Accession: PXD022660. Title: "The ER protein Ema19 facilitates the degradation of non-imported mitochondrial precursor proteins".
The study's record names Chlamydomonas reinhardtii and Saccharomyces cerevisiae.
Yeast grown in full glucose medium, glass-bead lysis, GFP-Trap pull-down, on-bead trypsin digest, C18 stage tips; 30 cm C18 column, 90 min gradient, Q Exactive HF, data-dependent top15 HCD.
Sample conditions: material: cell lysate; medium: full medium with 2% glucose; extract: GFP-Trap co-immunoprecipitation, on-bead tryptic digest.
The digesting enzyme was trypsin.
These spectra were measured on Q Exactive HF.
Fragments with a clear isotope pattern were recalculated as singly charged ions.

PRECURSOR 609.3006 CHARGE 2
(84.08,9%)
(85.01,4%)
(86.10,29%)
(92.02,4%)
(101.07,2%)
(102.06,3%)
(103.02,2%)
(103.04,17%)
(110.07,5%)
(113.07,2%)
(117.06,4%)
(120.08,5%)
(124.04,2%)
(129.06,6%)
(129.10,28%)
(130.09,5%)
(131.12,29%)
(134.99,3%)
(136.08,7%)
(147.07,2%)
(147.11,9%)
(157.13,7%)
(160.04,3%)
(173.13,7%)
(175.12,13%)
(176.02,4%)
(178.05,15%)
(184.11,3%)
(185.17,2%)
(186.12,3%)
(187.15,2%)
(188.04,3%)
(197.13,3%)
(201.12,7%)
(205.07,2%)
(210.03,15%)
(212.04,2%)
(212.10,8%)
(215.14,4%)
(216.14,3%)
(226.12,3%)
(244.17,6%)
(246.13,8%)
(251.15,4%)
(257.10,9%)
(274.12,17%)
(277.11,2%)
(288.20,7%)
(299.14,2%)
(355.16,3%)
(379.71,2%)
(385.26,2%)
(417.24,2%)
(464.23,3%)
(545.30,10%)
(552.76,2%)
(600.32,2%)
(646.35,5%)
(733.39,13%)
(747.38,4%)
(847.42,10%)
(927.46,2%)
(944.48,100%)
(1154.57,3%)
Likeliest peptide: LC(+57.02)PNSTGAELR
Chance of being right: 0.99
Formula: C49H84N16O18S; Theoretical neutral mass: 1216.5870 Da; Precursor mass error: -0.3 ppm; Bond coverage: 9 of 10; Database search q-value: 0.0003; Species: Saccharomyces cerevisiae
Fragment matches:
(84.08,9%) unassigned
(85.01,4%) unassigned
(86.10,29%) L/I immonium
(92.02,4%) unassigned
(101.07,2%) unassigned
(102.06,3%) E immonium
(103.02,2%) unassigned
(103.04,17%) unassigned
(110.07,5%) unassigned
(113.07,2%) unassigned
(117.06,4%) unassigned
(120.08,5%) unassigned
(124.04,2%) unassigned
(129.06,6%) unassigned
(129.10,28%) unassigned
(130.09,5%) unassigned
(131.12,29%) unassigned
(134.99,3%) unassigned
(136.08,7%) unassigned
(147.07,2%) unassigned
(147.11,9%) unassigned
(157.13,7%) unassigned
(160.04,3%) unassigned
(173.13,7%) unassigned
(175.12,13%) y_1
(176.02,4%) unassigned
(178.05,15%) unassigned
(184.11,3%) internal PN-CO
(185.17,2%) unassigned
(186.12,3%) unassigned
(187.15,2%) unassigned
(188.04,3%) unassigned
(197.13,3%) unassigned
(201.12,7%) unassigned
(205.07,2%) unassigned
(210.03,15%) unassigned
(212.04,2%) unassigned
(212.10,8%) internal PN
(215.14,4%) unassigned
(216.14,3%) unassigned
(226.12,3%) unassigned
(244.17,6%) unassigned
(246.13,8%) a_2
(251.15,4%) unassigned
(257.10,9%) unassigned
(274.12,17%) b_2
(277.11,2%) unassigned
(288.20,7%) y_2
(299.14,2%) internal PNS
(355.16,3%) unassigned
(379.71,2%) unassigned
(385.26,2%) unassigned
(417.24,2%) y_3
(464.23,3%) y_9-NH3²⁺
(545.30,10%) y_5
(552.76,2%) y_10²⁺
(600.32,2%) unassigned
(646.35,5%) y_6
(733.39,13%) y_7
(747.38,4%) unassigned
(847.42,10%) y_8
(927.46,2%) y_9-NH3
(944.48,100%) y_9
(1154.57,3%) unassigned